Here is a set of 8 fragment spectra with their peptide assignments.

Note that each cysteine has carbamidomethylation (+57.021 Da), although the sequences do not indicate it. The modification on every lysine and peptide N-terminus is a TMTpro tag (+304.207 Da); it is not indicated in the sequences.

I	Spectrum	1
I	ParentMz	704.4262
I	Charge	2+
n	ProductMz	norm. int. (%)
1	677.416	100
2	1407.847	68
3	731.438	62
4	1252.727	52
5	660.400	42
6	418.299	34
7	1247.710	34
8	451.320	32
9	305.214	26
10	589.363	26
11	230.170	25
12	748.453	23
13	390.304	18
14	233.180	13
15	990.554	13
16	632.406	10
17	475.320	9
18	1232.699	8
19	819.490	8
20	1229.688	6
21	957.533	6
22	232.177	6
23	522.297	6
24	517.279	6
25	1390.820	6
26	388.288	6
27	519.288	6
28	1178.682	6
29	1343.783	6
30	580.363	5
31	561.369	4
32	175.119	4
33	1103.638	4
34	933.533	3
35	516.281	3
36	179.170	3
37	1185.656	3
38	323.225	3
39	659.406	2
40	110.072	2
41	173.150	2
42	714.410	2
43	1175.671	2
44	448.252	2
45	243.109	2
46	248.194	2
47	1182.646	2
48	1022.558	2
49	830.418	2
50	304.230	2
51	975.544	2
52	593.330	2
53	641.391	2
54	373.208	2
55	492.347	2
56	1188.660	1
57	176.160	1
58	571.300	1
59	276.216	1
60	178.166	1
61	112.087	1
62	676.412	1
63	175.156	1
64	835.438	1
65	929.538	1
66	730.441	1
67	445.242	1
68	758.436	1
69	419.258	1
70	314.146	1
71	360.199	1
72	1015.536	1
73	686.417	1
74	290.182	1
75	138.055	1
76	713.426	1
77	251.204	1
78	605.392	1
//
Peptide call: LGNAAPEK
Probability: 99%
Molecular formula: C50[13C]14H108N12[15N]4O18 | Precursor error: -0.0 ppm | Source protein: tRNA methyltransferase 10 homolog C (TRMT10C, A0A9F2QWV9)
Identified fragments: [(243.11, "int(GNA)"), (305.21, "cleaved tag"), (314.15, "int(GNAA)"), (390.30, "a1"), (418.30, "b1"), (451.32, "y1"), (475.32, "b2"), (561.37, "a3"), (580.36, "y2"), (589.36, "b3"), (632.41, "a4"), (659.41, "y3-H2O"), (660.40, "b4"), (677.42, "y3"), (713.43, "b5-H2O"), (714.41, "b5-NH3"), (730.44, "y4-H2O"), (731.44, "b5"), (748.45, "y4"), (819.49, "y5"), (929.54, "a7"), (933.53, "y6"), (957.53, "b7"), (990.55, "y7"), (1407.85, "prec")]

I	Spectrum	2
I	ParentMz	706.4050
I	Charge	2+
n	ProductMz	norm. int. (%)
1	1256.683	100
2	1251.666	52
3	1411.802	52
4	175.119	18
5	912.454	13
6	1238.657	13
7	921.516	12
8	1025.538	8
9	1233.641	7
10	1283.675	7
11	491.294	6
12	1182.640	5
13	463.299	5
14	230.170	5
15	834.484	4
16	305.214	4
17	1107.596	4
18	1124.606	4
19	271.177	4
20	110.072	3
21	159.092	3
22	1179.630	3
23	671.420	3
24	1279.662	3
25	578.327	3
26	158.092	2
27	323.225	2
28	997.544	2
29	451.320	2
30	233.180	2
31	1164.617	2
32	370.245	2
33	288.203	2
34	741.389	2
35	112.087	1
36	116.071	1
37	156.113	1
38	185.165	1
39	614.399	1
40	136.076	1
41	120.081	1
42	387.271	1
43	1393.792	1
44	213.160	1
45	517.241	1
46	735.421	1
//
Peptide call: WSYGGGIVLR
Probability: 99%
Molecular formula: C60[13C]7H103N15[15N]2O16 | Precursor error: +0.7 ppm | Source protein: Sorting and assembly machinery component 50 homolog (SAMM50, A0A9F2KV54)
Identified fragments: [(112.09, "Imm-R-NH3"), (136.08, "Imm-Y"), (158.09, "y1-NH3"), (159.09, "Imm-W"), (175.12, "y1"), (271.18, "y2-NH3"), (288.20, "y2"), (305.21, "cleaved tag"), (370.25, "y3-NH3"), (387.27, "y3"), (463.30, "a1"), (491.29, "b1"), (578.33, "b2"), (614.40, "y6"), (671.42, "y7"), (741.39, "b3"), (834.48, "y8"), (912.45, "b6"), (921.52, "y9"), (997.54, "a7"), (1025.54, "b7"), (1124.61, "b8"), (1411.80, "prec")]

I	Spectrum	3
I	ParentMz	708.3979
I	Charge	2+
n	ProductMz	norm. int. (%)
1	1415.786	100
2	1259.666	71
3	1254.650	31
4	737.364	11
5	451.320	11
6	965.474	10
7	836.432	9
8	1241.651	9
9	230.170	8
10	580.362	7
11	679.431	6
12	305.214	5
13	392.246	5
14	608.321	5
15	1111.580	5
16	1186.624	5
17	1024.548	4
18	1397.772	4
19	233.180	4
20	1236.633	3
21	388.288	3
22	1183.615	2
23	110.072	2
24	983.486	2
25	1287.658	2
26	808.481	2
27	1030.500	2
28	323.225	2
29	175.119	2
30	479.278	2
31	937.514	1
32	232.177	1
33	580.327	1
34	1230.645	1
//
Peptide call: SSEEVEK
Probability: 99%
Molecular formula: C48[13C]14H104N10[15N]4O22 | Precursor error: +0.8 ppm | Source protein: glycerol kinase (GK, A0A9F5MTR4)
Identified fragments: [(305.21, "cleaved tag"), (392.25, "b1"), (451.32, "y1"), (479.28, "b2"), (580.33, "a3"), (580.36, "y2"), (608.32, "b3"), (679.43, "y3"), (737.36, "b4"), (808.48, "y4"), (836.43, "b5"), (937.51, "y5"), (965.47, "b6"), (1024.55, "y6"), (1415.79, "prec")]

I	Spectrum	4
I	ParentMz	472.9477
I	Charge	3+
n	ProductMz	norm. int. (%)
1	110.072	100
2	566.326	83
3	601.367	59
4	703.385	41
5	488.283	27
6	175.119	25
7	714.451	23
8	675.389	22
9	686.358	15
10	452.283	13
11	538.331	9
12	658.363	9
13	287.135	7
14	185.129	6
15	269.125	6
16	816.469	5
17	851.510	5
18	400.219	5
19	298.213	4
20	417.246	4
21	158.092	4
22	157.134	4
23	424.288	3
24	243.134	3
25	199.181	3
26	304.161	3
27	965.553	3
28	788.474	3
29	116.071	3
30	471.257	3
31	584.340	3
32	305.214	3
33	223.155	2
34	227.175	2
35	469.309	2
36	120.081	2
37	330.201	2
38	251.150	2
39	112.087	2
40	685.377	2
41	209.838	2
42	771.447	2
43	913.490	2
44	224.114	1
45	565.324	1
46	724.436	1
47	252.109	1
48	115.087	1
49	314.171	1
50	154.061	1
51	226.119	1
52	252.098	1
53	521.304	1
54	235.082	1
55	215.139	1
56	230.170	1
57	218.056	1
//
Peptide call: FNHLIAIER
Probability: 99%
Molecular formula: C59[13C]7H106N16[15N]2O16 | Precursor error: +0.2 ppm | Source protein: D-glutamate cyclase, mitochondrial (DGLUCY, A0A9F2RD87)
Identified fragments: [(110.07, "Imm-H"), (112.09, "Imm-R-NH3"), (120.08, "Imm-F"), (157.13, "int(IA-CO)"), (158.09, "y1-NH3"), (175.12, "y1"), (185.13, "int(IA)"), (199.18, "int(LI-CO)"), (215.14, "int(IE-CO)"), (223.16, "int(HL-CO)"), (224.11, "int(NH-CO)"), (227.18, "int(LI)"), (243.13, "int(IE)"), (251.15, "int(HL)"), (252.11, "int(NH)"), (287.14, "y2-NH3"), (298.21, "int(LIA)"), (304.16, "y2"), (305.21, "cleaved tag"), (314.17, "int(AIE)"), (400.22, "y3-NH3"), (417.25, "y3"), (424.29, "a1"), (452.28, "b1"), (471.26, "y4-NH3"), (488.28, "y4"), (538.33, "a2"), (566.33, "b2"), (584.34, "y5-NH3"), (601.37, "y5"), (675.39, "a3"), (685.38, "b3-H2O"), (686.36, "b3-NH3"), (703.39, "b3"), (714.45, "y6"), (788.47, "a4"), (816.47, "b4"), (851.51, "y7"), (965.55, "y8")]

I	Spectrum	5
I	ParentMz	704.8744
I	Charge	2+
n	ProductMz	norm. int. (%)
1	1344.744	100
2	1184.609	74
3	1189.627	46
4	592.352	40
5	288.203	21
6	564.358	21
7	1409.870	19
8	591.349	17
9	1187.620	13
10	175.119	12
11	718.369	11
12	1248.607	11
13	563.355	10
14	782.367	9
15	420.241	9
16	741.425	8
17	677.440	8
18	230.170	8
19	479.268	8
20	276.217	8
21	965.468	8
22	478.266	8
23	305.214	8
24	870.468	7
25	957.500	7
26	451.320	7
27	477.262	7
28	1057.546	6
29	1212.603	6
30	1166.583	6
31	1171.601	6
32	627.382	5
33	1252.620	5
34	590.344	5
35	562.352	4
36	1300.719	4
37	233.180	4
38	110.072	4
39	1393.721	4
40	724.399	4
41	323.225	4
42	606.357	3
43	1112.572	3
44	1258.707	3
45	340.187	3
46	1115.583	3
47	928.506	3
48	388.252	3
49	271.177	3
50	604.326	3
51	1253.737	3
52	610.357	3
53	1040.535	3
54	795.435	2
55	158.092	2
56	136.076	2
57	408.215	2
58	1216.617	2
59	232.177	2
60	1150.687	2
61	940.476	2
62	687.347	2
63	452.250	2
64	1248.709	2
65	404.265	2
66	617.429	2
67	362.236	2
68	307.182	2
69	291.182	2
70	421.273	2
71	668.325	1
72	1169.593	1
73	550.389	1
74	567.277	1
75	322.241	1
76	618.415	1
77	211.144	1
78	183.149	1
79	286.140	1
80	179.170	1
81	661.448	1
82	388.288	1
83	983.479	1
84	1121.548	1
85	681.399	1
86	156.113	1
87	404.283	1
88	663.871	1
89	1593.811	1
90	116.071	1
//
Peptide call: M(ox)SENPLELR
Probability: 90%
Molecular formula: C53[13C]7H102N14[15N]2O20S | Precursor error: -0.7 ppm | Source protein: Calcium-activated chloride channel regulator 1-like isoform X1 (LOC103057888, A0A9F2PM62)
Identified fragments: [(158.09, "y1-NH3"), (175.12, "y1"), (271.18, "y2-NH3"), (288.20, "y2"), (305.21, "cleaved tag"), (452.25, "b1"), (604.33, "b3-CH4SO"), (610.36, "y5-NH3"), (627.38, "y5"), (668.33, "b3"), (718.37, "b4-CH4SO"), (724.40, "y6-NH3"), (741.43, "y6"), (782.37, "b4"), (870.47, "y7"), (928.51, "b6-CH4SO"), (940.48, "y8-NH3"), (957.50, "y8"), (1057.55, "b7-CH4SO"), (1121.55, "b7"), (1216.62, "b8-H2O")]

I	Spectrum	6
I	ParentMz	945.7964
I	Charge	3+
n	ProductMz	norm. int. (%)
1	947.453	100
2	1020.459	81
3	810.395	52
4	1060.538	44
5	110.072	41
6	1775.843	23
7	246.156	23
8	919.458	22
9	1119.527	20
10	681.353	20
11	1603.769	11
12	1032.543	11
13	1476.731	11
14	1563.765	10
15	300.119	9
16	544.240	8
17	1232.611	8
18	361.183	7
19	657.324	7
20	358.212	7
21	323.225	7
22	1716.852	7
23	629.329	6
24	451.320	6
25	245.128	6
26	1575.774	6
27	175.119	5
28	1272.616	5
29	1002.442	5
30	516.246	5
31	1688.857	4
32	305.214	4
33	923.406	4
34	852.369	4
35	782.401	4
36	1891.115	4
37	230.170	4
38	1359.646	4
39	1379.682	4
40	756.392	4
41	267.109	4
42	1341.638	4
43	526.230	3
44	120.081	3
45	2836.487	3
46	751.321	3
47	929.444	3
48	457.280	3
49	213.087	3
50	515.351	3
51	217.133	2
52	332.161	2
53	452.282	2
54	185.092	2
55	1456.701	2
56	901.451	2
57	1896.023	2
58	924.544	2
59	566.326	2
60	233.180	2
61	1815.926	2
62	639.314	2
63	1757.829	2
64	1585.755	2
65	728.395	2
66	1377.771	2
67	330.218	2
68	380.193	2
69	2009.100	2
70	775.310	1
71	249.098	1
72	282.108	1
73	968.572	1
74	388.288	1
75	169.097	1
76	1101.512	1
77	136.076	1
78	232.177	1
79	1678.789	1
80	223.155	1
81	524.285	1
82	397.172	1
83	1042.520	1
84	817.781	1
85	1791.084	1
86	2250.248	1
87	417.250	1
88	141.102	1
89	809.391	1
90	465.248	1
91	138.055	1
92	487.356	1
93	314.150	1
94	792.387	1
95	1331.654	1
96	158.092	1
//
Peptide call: FNDEHIPDSPFIVPATSTSDDAR
Probability: 99%
Molecular formula: C118[13C]7H188N30[15N]2O43 | Precursor error: -0.3 ppm | Source protein: Filamin-A isoform X1 (FLNA, A0A9F2N943)
Identified fragments: [(110.07, "Imm-H"), (120.08, "Imm-F"), (141.10, "int(PA-CO)"), (158.09, "y1-NH3"), (169.10, "int(PA)"), (175.12, "y1"), (185.09, "int(SP)"), (213.09, "int(PD)"), (217.13, "int(PF-CO)"), (245.13, "int(PF)"), (246.16, "y2"), (249.10, "int(EH-H2O)"), (267.11, "int(EH)"), (282.11, "int(PDS-H2O)"), (300.12, "int(PDS)"), (305.21, "cleaved tag"), (314.15, "int(SPF-H2O)"), (332.16, "int(SPF)"), (358.21, "int(PFI)"), (361.18, "y3"), (380.19, "int(EHI)"), (397.17, "int(PDSP)"), (452.28, "b1"), (457.28, "int(PFIV)"), (544.24, "int(PDSPF)"), (566.33, "b2"), (657.32, "int(PDSPFI)"), (681.35, "b3"), (751.32, "y7"), (782.40, "a4"), (792.39, "b4-H2O"), (810.40, "b4"), (852.37, "y8"), (919.46, "a5"), (923.41, "y9"), (929.44, "b5-H2O"), (947.45, "b5"), (1002.44, "y10-H2O"), (1020.46, "y10"), (1032.54, "a6"), (1042.52, "b6-H2O"), (1060.54, "b6"), (1101.51, "y11-H2O"), (1119.53, "y11"), (1232.61, "y12"), (1272.62, "b8"), (1331.65, "a9"), (1341.64, "b9-H2O"), (1359.65, "b9"), (1379.68, "y13"), (1456.70, "b10"), (1476.73, "y14"), (1563.77, "y15"), (1575.77, "a11"), (1585.76, "b11-H2O"), (1603.77, "b11"), (1678.79, "y16"), (1688.86, "a12"), (1716.85, "b12"), (1757.83, "y17-H2O"), (1775.84, "y17"), (1815.93, "b13")]

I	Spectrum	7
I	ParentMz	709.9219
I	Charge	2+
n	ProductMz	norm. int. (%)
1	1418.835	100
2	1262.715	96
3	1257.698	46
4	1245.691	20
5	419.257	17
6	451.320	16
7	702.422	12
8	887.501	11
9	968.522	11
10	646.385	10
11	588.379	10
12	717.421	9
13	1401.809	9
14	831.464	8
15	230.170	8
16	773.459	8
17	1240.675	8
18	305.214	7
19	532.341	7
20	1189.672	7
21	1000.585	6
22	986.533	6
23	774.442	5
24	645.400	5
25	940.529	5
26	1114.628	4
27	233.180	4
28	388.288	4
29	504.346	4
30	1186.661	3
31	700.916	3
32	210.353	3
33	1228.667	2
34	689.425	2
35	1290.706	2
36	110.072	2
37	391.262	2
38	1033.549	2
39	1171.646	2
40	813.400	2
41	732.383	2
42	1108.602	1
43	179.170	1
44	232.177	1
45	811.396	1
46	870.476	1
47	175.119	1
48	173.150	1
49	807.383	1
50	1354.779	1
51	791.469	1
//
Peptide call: NINAGGHK
Probability: 99%
Molecular formula: C49[13C]14H105N15[15N]4O17 | Precursor error: +0.4 ppm
Identified fragments: [(110.07, "Imm-H"), (305.21, "cleaved tag"), (391.26, "a1"), (419.26, "b1"), (451.32, "y1"), (504.35, "a2"), (532.34, "b2"), (588.38, "y2"), (645.40, "y3"), (646.39, "b3"), (689.43, "a4"), (700.92, "prec-H2O^2+"), (702.42, "y4"), (717.42, "b4"), (773.46, "y5"), (774.44, "b5"), (831.46, "b6"), (870.48, "y6-NH3"), (887.50, "y6"), (940.53, "a7"), (968.52, "b7"), (1000.59, "y7"), (1418.84, "prec")]

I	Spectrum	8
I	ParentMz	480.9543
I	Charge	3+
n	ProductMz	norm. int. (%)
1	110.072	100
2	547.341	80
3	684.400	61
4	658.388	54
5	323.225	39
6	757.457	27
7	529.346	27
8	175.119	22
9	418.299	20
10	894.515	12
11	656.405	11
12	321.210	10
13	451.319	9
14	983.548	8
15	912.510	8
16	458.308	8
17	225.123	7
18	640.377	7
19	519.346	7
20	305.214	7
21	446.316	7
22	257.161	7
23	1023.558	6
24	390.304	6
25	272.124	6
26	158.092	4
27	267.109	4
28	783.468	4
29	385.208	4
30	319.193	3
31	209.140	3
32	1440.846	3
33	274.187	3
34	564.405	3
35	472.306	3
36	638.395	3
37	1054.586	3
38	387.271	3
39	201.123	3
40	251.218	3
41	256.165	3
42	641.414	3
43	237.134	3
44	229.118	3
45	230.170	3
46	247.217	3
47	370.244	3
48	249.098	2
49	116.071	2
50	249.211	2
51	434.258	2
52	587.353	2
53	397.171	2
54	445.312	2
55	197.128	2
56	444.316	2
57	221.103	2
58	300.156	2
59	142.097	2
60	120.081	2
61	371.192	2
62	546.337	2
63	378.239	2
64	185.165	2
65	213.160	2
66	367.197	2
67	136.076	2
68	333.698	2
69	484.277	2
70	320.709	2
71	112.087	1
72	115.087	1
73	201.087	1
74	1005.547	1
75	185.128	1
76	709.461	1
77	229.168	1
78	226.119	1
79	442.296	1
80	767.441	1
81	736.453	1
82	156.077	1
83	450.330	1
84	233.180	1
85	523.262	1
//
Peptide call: LEHVEAALVR
Probability: 99%
Molecular formula: C58[13C]7H110N16[15N]2O18 | Precursor error: -0.7 ppm | Source protein: Alpha-1-antitrypsin-like isoform X1 (LOC103056874, A0A9F5IM52)
Identified fragments: [(110.07, "Imm-H"), (112.09, "Imm-R-NH3"), (158.09, "y1-NH3"), (175.12, "y1"), (185.13, "int(AL)"), (185.17, "int(LV-CO)"), (201.09, "int(EA)"), (201.12, "int(VE-CO)"), (209.14, "int(HV-CO)"), (213.16, "int(LV)"), (229.12, "int(VE)"), (237.13, "int(HV)"), (249.10, "int(EH-H2O)"), (256.17, "int(AAL)"), (257.16, "y2-NH3"), (267.11, "int(EH)"), (272.12, "int(EAA)"), (274.19, "y2"), (300.16, "int(VEA)"), (305.21, "cleaved tag"), (333.70, "b3-H2O^2+"), (370.24, "y3-NH3"), (371.19, "int(VEAA)"), (385.21, "int(EAAL)"), (387.27, "y3"), (390.30, "a1"), (418.30, "b1"), (458.31, "y4"), (519.35, "a2"), (529.35, "y5"), (547.34, "b2"), (640.38, "y6-H2O"), (656.41, "a3"), (658.39, "y6"), (684.40, "b3"), (757.46, "y7"), (783.47, "b4"), (894.52, "y8"), (912.51, "b5"), (983.55, "b6"), (1005.55, "y9-H2O"), (1023.56, "y9"), (1054.59, "b7"), (1440.85, "prec")]

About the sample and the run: Source species: Python bivittatus. Enzymatic digestion was performed using trypsin. MS instrument: Q Exactive HF-X. These are deconvoluted peaks, so an ion of higher charge, the precursor included, can appear at its 1+ m/z.